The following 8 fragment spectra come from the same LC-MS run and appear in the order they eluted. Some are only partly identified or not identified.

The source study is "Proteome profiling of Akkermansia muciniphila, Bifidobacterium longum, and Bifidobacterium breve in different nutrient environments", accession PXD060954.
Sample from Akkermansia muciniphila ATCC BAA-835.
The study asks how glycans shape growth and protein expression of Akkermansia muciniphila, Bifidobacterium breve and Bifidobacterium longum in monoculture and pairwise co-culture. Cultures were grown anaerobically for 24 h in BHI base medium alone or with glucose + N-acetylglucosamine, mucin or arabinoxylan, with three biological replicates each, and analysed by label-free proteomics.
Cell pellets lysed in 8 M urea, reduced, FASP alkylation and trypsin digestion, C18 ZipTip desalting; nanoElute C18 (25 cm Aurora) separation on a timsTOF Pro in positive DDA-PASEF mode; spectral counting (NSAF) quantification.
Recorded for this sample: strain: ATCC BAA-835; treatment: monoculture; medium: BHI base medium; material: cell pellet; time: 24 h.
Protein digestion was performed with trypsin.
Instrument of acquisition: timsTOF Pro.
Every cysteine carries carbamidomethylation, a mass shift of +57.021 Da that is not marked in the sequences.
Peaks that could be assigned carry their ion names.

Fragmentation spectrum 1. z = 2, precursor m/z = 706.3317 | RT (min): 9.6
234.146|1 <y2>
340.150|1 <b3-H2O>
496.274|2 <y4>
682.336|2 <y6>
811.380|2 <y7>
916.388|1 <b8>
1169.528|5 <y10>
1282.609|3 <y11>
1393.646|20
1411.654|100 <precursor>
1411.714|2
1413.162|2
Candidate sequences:
  ELDDKEADYVSK (probable)
Backbone bonds with an ion: 6 of 11 | Source protein: Non-specific serine/threonine protein kinase (Amuc_1769, B2UMN1) | Observed mass: 1410.649 Da

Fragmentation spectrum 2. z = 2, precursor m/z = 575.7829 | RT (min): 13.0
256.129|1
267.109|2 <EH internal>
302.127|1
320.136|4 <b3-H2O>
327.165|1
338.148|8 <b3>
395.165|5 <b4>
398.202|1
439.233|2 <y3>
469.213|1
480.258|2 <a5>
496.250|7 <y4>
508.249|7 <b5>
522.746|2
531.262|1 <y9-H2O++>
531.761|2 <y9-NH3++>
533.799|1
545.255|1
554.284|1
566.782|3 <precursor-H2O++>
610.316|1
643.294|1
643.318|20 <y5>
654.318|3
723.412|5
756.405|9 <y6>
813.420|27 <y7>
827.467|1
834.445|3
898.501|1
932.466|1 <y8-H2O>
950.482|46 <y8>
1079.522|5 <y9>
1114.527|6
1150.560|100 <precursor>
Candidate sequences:
  AEHGIFGYTR (secure)
Backbone bonds with an ion: 7 of 9 | Source protein: cysteine-S-conjugate beta-lyase (Amuc_1798, B2UN05) | Observed mass: 1149.551 Da

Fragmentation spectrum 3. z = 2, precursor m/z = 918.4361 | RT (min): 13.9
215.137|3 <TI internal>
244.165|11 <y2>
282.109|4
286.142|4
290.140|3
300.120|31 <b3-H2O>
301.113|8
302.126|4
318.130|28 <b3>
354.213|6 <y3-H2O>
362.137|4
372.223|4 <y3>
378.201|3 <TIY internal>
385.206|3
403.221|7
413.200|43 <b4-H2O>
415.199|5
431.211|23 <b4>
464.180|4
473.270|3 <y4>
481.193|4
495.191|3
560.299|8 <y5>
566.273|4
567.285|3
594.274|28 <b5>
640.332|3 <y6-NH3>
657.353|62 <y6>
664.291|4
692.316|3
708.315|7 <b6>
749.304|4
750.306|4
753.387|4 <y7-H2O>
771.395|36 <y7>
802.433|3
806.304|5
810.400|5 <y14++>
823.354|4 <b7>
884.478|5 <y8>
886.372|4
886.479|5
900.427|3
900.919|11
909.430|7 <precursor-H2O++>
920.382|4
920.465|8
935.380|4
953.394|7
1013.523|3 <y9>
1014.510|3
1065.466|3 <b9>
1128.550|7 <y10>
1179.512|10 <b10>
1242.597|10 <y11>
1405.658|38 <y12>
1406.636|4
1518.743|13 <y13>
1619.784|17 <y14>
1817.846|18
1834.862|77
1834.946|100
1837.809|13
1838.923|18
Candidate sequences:
  DTTIYNDELNPSTQPK (secure)
Backbone bonds with an ion: 13 of 15 | Source protein: Prepilin-type N-terminal cleavage/methylation domain-containing protein (Amuc_1583, B2ULL6) | Observed mass: 1834.858 Da

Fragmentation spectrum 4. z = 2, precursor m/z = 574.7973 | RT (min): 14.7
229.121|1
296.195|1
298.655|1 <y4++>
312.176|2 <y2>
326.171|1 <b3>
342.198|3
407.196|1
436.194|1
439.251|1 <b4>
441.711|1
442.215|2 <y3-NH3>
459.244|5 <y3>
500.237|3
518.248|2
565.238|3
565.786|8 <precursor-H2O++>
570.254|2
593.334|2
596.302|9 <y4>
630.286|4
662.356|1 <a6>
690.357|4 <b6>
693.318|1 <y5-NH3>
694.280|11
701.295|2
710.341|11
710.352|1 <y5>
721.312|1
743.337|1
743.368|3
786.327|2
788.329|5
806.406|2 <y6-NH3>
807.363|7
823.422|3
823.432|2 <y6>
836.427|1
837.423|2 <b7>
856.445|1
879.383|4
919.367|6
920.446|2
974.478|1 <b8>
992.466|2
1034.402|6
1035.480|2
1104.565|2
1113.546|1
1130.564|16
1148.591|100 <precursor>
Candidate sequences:
  [Gln->pyro-Glu]-QTILNHFHR (secure)
Backbone bonds with an ion: 6 of 8 | Source protein: Diaminopimelate decarboxylase (lysA, B2UQ22) | Observed mass: 1147.580 Da

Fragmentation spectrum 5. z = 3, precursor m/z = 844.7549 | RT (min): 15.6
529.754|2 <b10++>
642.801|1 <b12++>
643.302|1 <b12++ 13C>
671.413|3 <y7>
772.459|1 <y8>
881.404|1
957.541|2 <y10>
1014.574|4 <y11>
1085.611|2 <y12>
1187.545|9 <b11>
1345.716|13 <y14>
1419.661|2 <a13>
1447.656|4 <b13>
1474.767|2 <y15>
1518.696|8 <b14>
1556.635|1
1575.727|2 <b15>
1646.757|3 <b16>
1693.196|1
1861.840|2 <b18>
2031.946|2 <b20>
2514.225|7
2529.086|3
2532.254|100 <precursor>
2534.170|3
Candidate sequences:
  AETHNHPSAIEPYAGANTGLGGVIR (probable)
Backbone bonds with an ion: 10 of 24 | Source protein: Phosphoribosylformylglycinamidine synthase subunit PurL (purL, B2UP02) | Observed mass: 2531.243 Da

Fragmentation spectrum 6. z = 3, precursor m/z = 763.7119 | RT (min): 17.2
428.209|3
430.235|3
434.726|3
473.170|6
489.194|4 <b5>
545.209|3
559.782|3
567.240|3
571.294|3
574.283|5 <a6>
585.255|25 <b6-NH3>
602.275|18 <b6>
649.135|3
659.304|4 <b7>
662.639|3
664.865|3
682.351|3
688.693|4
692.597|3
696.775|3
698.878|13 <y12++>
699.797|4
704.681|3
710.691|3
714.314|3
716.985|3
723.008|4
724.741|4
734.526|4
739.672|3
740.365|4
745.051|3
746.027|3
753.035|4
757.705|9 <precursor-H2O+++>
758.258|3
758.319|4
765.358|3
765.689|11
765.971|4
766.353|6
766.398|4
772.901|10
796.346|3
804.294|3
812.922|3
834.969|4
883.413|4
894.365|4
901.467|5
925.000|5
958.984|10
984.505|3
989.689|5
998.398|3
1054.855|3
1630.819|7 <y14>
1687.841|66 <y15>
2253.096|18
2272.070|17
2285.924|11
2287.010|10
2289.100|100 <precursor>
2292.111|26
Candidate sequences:
  GSTENIGSM[Oxidation]PVFSHEPLTITR (uncertain)
Observed mass: 2288.114 Da

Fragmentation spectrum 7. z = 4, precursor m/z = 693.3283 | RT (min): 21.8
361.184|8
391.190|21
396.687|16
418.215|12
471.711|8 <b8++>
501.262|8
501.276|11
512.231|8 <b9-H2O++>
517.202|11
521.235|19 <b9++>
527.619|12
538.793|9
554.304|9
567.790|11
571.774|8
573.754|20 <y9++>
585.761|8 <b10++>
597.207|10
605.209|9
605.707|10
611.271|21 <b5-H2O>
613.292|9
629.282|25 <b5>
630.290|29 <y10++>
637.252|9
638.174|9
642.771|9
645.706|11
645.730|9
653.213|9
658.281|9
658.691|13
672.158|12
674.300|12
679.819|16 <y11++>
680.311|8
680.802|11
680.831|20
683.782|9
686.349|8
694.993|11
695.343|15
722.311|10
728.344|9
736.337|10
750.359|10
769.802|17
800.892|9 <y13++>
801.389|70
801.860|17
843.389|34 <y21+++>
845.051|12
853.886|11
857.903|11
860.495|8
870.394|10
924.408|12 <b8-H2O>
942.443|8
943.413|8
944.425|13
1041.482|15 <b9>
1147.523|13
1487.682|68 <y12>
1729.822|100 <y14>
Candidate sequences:
  EIDRDPTDVELEVIAQTWSEHCK (probable)
Backbone bonds with an ion: 9 of 22 | Source protein: Phosphoribosylformylglycinamidine synthase subunit PurL (purL, B2UP02) | Observed mass: 2769.284 Da

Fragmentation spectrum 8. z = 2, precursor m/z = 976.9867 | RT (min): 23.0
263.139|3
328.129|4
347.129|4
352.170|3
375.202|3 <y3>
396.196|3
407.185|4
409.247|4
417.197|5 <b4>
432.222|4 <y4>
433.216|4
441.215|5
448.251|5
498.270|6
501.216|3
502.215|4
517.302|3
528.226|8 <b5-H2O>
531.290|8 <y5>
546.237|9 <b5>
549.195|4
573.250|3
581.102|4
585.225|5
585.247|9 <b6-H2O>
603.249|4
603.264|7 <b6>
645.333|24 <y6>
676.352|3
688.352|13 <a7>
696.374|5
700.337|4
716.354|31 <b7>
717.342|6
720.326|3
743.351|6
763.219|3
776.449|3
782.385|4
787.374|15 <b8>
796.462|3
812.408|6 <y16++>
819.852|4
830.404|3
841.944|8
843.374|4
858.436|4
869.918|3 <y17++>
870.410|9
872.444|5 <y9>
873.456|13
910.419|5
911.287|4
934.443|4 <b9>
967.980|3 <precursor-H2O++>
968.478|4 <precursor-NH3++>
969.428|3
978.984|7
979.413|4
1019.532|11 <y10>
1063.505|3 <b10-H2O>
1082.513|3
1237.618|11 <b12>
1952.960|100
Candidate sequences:
  TLDSEGIAFFGVANVGEAR (secure)
Backbone bonds with an ion: 14 of 18 | Source protein: Alanine racemase (Amuc_2011, B2UP50) | Observed mass: 1951.959 Da